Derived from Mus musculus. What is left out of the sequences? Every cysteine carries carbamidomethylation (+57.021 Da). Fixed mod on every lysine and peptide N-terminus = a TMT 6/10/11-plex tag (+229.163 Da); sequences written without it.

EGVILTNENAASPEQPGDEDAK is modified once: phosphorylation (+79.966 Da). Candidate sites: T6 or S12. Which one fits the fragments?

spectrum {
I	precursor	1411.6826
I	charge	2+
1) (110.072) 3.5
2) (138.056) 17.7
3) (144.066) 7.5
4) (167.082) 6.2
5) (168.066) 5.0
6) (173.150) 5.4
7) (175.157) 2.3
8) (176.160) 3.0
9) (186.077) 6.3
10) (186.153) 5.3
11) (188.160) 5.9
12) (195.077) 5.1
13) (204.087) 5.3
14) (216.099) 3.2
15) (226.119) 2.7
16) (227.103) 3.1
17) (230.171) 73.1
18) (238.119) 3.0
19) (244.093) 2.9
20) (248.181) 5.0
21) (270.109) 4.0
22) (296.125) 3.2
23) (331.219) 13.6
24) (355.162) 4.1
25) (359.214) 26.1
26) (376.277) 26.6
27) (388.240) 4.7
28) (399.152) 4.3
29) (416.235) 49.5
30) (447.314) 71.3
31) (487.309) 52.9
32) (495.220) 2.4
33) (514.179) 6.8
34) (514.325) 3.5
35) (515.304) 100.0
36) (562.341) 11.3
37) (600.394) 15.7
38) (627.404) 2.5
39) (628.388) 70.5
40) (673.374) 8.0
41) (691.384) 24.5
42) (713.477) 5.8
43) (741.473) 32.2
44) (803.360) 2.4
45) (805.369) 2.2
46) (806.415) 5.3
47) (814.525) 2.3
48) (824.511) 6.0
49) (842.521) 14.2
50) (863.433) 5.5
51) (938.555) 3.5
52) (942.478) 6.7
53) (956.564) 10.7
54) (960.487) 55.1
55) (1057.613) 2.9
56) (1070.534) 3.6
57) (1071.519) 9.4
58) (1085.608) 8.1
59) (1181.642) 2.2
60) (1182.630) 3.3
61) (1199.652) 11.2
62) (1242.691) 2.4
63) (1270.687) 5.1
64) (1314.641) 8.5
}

The assignment to S12 agrees with b6+ at 842.521, b7+ at 956.564 and b9+ at 1199.652, while the assignment to T6 does not. The site turns out to be S12: EGVILTNENAAS(ph)PEQPGDEDAK.

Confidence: 0.99
Fragment ions: [(376.277, "y1+ +K"), (447.314, "y2+ +A"), (562.341, "y3+ +D"), (691.384, "y4+ +E"), (806.415, "y5+ +D"), (863.433, "y6+ +G"), (960.487, "y7+ +P"), (1314.641, "y10+ +PEQ"), (359.214, "b1+ +E"), (416.235, "b2+ +G"), (515.304, "b3+ +V"), (628.388, "b4+ +I"), (741.473, "b5+ +L"), (842.521, "b6+ +T"), (956.564, "b7+ +N"), (1085.608, "b8+ +E"), (1199.652, "b9+ +N"), (1270.687, "b10+ +A"), (673.374, "y4-H2O+"), (942.478, "y7-H2O+"), (1070.534, "y8-H2O+"), (1071.519, "y8-NH3+"), (803.360, "y13-H2O++"), (824.511, "b6-H2O+"), (938.555, "b7-H2O+"), (1181.642, "b9-H2O+"), (1182.630, "b9-NH3+"), (331.219, "a1+"), (388.240, "a2+"), (487.309, "a3+"), (600.394, "a4+"), (713.477, "a5+"), (814.525, "a6+"), (1057.613, "a8+"), (1242.691, "a10+"), (216.099, "TN internal"), (226.119, "QP internal"), (227.103, "PE internal"), (244.093, "NE internal"), (270.109, "PGD internal"), (355.162, "PEQ internal"), (399.152, "PGDE internal"), (514.179, "PGDED internal"), (230.171, "cleaved tag")]